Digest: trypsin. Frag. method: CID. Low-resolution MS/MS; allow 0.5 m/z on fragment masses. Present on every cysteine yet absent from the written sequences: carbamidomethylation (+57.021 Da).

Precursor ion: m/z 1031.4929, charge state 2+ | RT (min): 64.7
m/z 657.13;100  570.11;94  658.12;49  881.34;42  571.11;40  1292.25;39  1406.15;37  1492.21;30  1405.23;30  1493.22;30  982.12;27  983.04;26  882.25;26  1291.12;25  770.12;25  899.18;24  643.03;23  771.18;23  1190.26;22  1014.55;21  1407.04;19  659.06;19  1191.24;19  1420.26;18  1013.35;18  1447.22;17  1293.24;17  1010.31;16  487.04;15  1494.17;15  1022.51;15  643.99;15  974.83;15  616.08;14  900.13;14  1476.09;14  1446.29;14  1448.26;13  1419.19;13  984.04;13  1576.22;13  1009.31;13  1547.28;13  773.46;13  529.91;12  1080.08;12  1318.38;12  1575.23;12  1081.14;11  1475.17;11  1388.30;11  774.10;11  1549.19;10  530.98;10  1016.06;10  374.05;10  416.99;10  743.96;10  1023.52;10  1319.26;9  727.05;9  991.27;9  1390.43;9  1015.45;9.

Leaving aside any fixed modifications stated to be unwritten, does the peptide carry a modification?
Nope.

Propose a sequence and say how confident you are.
1. NWWEGAQYQELSPVQAR [0.99]

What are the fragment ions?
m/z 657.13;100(y6)  570.11;94(y5)  658.12;49(y6 isotope)  881.34;42(y15++)  571.11;40(y5 isotope)  1292.25;39(b10)  1406.15;37(none)  1492.21;30(b12)  1405.23;30(b11)  1493.22;30(b12 isotope)  982.12;27(none)  983.04;26(none)  882.25;26(none)  1291.12;25(none)  770.12;25(y7)  899.18;24(y8)  643.03;23(none)  771.18;23(none)  1190.26;22(y10)  1014.55;21(none)  1407.04;19(none)  659.06;19(none)  1191.24;19(y10 isotope)  1420.26;18(none)  1013.35;18(none)  1447.22;17(none)  1293.24;17(b10 isotope)  1010.31;16(y9-NH3)  487.04;15(b3)  1494.17;15(none)  1022.51;15(precursor-H2O++)  643.99;15(none)  974.83;15(none)  616.08;14(b4)  900.13;14(y8 isotope)  1476.09;14(none)  1446.29;14(y13)  1448.26;13(none)  1419.19;13(none)  984.04;13(none)  1576.22;13(none)  1009.31;13(y9-H2O)  1547.28;13(none)  773.46;13(none)  529.91;12(none)  1080.08;12(none)  1318.38;12(y11)  1575.23;12(none)  1081.14;11(none)  1475.17;11(none)  1388.30;11(b11-NH3)  774.10;11(none)  1549.19;10(none)  530.98;10(none)  1016.06;10(none)  374.05;10(y3)  416.99;10(none)  743.96;10(b6)  1023.52;10(none)  1319.26;9(y11 isotope)  727.05;9(b6-NH3)  991.27;9(none)  1390.43;9(none)  1015.45;9(none).